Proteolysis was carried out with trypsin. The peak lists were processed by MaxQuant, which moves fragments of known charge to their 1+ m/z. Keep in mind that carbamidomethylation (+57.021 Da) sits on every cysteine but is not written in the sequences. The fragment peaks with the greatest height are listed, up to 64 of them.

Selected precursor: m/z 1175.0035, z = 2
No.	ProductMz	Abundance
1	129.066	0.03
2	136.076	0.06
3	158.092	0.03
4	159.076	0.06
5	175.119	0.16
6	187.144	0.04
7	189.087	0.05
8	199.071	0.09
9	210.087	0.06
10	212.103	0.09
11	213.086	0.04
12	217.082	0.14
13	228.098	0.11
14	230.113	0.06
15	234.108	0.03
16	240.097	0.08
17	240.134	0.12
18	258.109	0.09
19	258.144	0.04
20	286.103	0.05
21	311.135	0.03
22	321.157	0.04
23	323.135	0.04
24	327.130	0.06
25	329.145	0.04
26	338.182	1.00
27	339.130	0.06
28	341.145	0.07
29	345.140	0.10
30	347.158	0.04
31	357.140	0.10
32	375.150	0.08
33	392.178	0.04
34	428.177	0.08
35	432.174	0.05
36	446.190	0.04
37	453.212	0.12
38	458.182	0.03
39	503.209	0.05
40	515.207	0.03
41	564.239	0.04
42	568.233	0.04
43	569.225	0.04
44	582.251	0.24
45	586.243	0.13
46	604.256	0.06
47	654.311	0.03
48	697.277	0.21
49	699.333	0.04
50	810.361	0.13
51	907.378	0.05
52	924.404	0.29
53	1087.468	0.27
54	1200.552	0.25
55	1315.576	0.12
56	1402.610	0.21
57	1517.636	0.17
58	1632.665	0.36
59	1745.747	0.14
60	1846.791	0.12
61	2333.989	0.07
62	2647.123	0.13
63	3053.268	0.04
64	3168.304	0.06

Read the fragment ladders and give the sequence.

At charge 2+, a precursor m/z of 1175.0035 gives a neutral mass of 2347.992 Da.

y ladder as read from the C-terminus, with water plus a proton (19.018) as the base:
y1 175.119: +156.101 = R
y2 338.182: +163.063 = Y
y3 453.212: +115.030 = D
y4 582.251: +129.039 = E
y5 697.277: +115.026 = D
y6 810.361: +113.084 = L/I
y7 924.404: +114.043 = N
y8 1087.468: +163.064 = Y
y9 1200.552: +113.084 = L/I
y10 1315.576: +115.024 = D
y11 1402.610: +87.034 = S
y12 1517.636: +115.026 = D
y13 1632.665: +115.029 = D
y14 1745.747: +113.082 = L/I
y15 1846.791: +101.044 = T
Subtracting the last y ion from MH+: 502.21 = residues left unassigned

Start at 1.007 (a proton) and follow the b series from the N-terminus:
b2 159.076: +158.069 = a gap that may be A + S, or G + T (this step gives no order)
b4 375.150: +216.074 = a gap that may be D + T, or E + S (this step gives no order)
b5 503.209: +128.059 = Q
b6 604.256: +101.047 = T

That gives [gap 158.069][gap 216.074]QTLDDSDLYNLDEDYR; these steps do not settle the rest. Each L may be isoleucine.

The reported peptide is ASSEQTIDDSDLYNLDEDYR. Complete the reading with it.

AS accounts for the 158.069 gap (calc. 158.069).
SE accounts for the 216.074 gap (calc. 216.075).
Total: 2347.993 Da calculated, 2347.992 Da from the precursor.

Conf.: firm, 99%
Annotation:
mz,ion
175.119,y1 +R
338.182,y2 +Y
453.212,y3 +D
582.251,y4 +E
697.277,y5 +D
810.361,y6 +L
924.404,y7 +N
1087.468,y8 +Y
1200.552,y9 +L
1315.576,y10 +D
1402.610,y11 +S
1517.636,y12 +D
1632.665,y13 +D
1745.747,y14 +I
1846.791,y15 +T
159.076,b2 +AS
375.150,b4 +SE
503.209,b5 +Q
604.256,b6 +T
158.092,y1-NH3
321.157,y2-NH3
564.239,y4-H2O
907.378,y7-NH3
228.098,b3-H2O
357.140,b4-H2O
586.243,b6-H2O
699.333,b7-H2O
347.158,a4
189.087,internal SE-CO
199.071,internal SE-H2O
212.103,internal QT-H2O
217.082,internal SE
230.113,internal QT
240.097,internal EQ-H2O
258.109,internal EQ
327.130,internal SEQ-H2O
345.140,internal SEQ
392.178,internal DLY
432.174,internal SSEQ
446.190,internal SEQT
136.076,Y immonium